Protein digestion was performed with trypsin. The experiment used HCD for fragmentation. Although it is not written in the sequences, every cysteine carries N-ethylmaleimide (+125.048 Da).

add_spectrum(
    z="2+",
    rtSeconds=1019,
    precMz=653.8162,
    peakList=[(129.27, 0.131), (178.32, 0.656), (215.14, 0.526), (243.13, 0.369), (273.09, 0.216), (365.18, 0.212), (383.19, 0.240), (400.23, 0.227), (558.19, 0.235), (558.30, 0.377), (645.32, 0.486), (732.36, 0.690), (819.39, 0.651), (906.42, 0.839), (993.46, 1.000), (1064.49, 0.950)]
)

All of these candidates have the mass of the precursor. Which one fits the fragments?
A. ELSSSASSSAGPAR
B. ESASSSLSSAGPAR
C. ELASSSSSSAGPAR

C. The b and y ions that match come to 6 for A, 3 for B and 9 for C.

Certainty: 99%
Fragment annotation:
  215.14 a2
  243.13 b2
  383.19 b4-H2O
  400.23 y4
  558.30 y6
  645.32 y7
  732.36 y8
  819.39 y9
  906.42 y10
  993.46 y11
  1064.49 y12